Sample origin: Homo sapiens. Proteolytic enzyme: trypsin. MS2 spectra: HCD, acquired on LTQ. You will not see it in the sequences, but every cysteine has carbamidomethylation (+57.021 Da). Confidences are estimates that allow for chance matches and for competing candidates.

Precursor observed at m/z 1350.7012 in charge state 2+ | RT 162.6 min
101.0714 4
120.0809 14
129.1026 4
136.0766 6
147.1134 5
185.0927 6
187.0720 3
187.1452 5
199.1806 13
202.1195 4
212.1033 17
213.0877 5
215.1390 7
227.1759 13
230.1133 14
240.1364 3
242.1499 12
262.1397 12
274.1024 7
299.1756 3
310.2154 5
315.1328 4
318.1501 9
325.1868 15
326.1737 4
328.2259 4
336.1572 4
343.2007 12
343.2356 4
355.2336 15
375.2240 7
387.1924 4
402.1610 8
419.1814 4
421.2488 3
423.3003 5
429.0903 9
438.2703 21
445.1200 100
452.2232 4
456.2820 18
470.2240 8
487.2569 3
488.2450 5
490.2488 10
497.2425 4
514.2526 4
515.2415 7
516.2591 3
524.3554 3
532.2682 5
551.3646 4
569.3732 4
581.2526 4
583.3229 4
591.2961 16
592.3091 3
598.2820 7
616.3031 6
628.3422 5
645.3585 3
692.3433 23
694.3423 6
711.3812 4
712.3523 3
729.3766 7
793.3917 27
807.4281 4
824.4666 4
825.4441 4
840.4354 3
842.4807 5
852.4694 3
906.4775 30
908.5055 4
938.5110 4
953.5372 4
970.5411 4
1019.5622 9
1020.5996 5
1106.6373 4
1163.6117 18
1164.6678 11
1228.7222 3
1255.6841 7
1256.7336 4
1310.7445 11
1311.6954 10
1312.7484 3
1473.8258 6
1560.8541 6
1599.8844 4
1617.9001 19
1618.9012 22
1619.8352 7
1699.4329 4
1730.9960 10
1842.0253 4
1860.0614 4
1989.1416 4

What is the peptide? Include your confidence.
ILQTLSGEQIGSYFGSILTTTDIDK - 99%

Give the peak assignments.
* 101.0714 = Q immonium
* 120.0809 = F immonium
* 129.1026 = y1-H2O
* 136.0766 = Y immonium
* 147.1134 = y1
* 199.1806 = a2
* 227.1759 = b2
* 262.1397 = y2
* 274.1024 = internal SGE
* 328.2259 = internal ILT
* 355.2336 = b3
* 375.2240 = y3
* 402.1610 = internal SGEQ
* 438.2703 = b4-H2O
* 456.2820 = b4
* 490.2488 = y4
* 569.3732 = b5
* 591.2961 = y5
* 692.3433 = y6
* 793.3917 = y7
* 825.4441 = b8-NH3
* 906.4775 = y8
* 1019.5622 = y9
* 1163.6117 = y11

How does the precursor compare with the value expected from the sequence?
The m/z calculates to 1350.7025, so the error is -1.0 ppm.

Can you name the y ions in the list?
y1, y2, y3, y4, y5, y6, y7, y8, y9 and y11.

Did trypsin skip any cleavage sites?
None.